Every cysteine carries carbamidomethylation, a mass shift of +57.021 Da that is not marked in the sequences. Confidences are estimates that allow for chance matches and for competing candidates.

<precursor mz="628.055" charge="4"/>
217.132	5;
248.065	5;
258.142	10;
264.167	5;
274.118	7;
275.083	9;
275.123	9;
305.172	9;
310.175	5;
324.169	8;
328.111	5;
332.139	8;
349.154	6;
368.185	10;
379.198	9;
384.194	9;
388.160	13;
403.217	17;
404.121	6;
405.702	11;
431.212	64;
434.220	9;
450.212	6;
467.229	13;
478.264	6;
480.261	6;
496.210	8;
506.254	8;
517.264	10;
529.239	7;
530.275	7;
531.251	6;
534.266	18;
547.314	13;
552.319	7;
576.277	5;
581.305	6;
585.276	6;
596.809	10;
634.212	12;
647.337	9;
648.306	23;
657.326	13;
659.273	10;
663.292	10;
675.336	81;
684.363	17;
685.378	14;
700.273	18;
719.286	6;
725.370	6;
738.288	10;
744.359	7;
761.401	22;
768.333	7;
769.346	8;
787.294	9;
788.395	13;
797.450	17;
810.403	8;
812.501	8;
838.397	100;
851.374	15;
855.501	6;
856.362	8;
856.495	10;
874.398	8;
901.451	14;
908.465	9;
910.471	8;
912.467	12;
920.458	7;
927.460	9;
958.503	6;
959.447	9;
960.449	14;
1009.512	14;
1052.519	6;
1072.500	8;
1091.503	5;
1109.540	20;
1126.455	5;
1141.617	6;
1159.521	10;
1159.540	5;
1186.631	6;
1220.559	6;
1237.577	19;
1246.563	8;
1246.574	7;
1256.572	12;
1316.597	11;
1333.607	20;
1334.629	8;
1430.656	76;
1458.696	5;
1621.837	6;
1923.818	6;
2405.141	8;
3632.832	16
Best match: HHGVPFYVAAPSSSCDLHLETGK [0.99]
Mods: only the fixed ones | Chemical formula: C111H165N31O34S | Calculated mass: 2508.1856 Da | Cleavages seen: 15 of 22 | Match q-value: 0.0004 | Source protein: Methylthioribose-1-phosphate isomerase (Mri1, Q9CQT1) | Stretches of unproven order: G3-V4, P5-F6, V8-A10, E20-T21, G22-K23
Explained peaks: 838.40 [b7], 675.34 [b6], 1430.66 [y13], 431.21 [b4], 1333.61 [y12], 1109.54 [y21-NH3++], 797.45 [y7], 403.22 [a4], 684.36 [y6], 547.31 [y5], 657.33 [b6-H2O], 634.21 [int. PSSSCD], 912.47 [y8], 1316.60 [y12-NH3], 275.12 [b2], 434.22 [y4], 647.34 [a6], 1072.50 [y9], 769.35 [b21+++], 810.40 [a7], 1246.57 [y11], 530.28 [y5-NH3], 1159.54 [y10]

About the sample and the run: The sample was obtained from Mus musculus. Sample details: material: sperm from caudal epididymis; time: 8 weeks old; multiplexed genotypes: Tmem232 knockout and wild type. The sample was digested using trypsin. The data come from timsTOF Pro. Fragment peaks have been charge-reduced to 1+ wherever their charge could be determined.